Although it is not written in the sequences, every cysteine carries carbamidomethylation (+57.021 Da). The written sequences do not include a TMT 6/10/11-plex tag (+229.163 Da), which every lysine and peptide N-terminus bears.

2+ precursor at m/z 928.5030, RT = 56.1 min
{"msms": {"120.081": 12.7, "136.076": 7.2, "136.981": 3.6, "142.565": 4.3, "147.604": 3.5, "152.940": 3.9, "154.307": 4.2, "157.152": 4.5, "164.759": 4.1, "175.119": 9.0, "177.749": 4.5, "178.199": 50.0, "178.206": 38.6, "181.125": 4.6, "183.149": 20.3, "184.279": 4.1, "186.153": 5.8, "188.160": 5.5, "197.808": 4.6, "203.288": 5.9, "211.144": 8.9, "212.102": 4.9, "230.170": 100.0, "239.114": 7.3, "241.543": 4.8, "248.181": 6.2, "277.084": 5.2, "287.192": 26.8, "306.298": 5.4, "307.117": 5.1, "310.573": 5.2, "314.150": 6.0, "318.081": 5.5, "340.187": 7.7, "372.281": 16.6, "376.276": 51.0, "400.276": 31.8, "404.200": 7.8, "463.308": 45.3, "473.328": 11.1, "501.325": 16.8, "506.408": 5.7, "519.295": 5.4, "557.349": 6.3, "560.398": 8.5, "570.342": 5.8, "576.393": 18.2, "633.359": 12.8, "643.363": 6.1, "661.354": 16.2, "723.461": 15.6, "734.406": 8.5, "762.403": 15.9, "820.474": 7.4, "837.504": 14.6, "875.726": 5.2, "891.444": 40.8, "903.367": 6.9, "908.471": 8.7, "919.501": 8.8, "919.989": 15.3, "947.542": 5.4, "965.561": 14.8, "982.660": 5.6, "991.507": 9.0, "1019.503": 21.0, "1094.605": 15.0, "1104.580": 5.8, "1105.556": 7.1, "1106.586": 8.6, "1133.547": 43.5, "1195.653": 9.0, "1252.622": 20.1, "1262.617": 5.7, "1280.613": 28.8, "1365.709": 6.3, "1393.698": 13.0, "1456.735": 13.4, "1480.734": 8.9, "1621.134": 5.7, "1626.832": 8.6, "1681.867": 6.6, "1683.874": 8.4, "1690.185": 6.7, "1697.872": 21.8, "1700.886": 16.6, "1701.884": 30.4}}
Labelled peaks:
376.276,y1
463.308,y2
576.393,y3
723.461,y4
837.504,y5
965.561,y6
1094.605,y7
1195.653,y8
1456.735,y10
287.192,b1
400.276,b2
501.325,b3
661.354,b4
762.403,b5
891.444,b6
1019.503,b7
1133.547,b8
1280.613,b9
1393.698,b10
1480.734,b11
820.474,y5-NH3
372.281,a2
473.328,a3
633.359,a4
734.406,a5
991.507,a7
1105.556,a8
1252.622,a9
1365.709,a10
919.501,prec-H2O^2
919.989,prec-NH3^2
120.081,imm(F)
230.170,tag ion
Peptide candidates:
1. GLTCTEQNFISK (prob. 99%)
PTMs: only the fixed ones; Elemental formula: C75[13C]8H136N18[15N]2O25S; Monoisotopic mass: 1854.9915 Da; Precursor error: -0.0 ppm; Share of listed intensity explained: 60%; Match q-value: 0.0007; Observed mass: 1854.991 Da; Termini: one end was not made by the enzyme; Residues the ladder does not order: none

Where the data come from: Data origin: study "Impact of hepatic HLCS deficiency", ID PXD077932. The sample under study is from Mus musculus. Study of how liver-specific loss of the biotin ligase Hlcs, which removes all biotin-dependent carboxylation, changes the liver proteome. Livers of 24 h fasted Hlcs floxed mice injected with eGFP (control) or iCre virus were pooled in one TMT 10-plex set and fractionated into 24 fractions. Digested with trypsin. Precursors were fragmented using HCD; instrument: Orbitrap Fusion Lumos.